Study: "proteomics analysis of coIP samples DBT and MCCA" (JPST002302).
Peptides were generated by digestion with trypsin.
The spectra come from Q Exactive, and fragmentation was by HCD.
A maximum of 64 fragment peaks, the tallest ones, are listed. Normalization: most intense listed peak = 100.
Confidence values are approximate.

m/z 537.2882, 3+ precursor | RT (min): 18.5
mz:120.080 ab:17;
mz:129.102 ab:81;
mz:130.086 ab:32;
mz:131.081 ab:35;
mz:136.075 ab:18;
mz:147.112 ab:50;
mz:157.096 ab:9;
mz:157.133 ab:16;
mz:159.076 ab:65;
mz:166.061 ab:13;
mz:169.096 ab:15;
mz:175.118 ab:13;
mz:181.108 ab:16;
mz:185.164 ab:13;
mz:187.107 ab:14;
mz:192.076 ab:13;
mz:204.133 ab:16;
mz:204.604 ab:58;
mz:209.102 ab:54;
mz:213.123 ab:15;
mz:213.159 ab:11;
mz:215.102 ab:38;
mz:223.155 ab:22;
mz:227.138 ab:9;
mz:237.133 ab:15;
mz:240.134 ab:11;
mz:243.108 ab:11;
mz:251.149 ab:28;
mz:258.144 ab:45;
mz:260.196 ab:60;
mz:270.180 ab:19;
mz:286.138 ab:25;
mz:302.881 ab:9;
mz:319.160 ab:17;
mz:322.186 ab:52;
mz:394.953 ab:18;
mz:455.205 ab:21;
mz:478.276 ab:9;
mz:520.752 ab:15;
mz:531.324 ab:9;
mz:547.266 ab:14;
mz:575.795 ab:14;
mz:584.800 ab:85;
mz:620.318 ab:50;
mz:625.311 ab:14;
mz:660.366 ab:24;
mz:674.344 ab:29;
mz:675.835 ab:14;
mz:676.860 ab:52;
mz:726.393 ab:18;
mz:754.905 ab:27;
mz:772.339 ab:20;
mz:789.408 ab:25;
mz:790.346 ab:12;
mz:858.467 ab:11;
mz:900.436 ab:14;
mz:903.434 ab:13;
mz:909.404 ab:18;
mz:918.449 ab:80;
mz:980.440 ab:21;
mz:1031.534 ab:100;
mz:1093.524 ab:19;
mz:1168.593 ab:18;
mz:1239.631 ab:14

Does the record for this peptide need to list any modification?
No.

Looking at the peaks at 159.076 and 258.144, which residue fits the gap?
The peaks are 99.068 apart, matching valine (V) with residue mass 99.068.

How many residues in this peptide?
It contains 14 residues.

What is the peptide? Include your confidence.
TGVLAHLEEERDLK, probability 0.99

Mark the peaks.
147.112 is y1+ | 260.196 is y2+ | 531.324 is y4+ | 660.366 is y5+ | 789.408 is y6+ | 918.449 is y7+ | 1031.534 is y8+ | 1168.593 is y9+ | 584.800 is y9++ | 1239.631 is y10+ | 620.318 is y10++ | 676.860 is y11++ | 726.393 is y12++ | 754.905 is y13++ | 159.076 is b2+ | 258.144 is b3+ | 675.835 is b12++ | 129.102 is y1-H2O+ | 130.086 is y1-NH3+ | 900.436 is y7-H2O+ | 575.795 is y9-H2O++ | 240.134 is b3-H2O+ | 131.081 is a2+ | 157.096 is int. GV | 181.108 is int. AH-CO | 185.164 is int. VL-CO | 209.102 is int. AH | 213.159 is int. VL | 223.155 is int. HL-CO | 251.149 is int. HL | 270.180 is int. GVL | 322.186 is int. LAH

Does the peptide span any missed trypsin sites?
Missed after R11; count 1.

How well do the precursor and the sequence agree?
The mass error is -2.7 ppm, as the calculated m/z is 537.2897.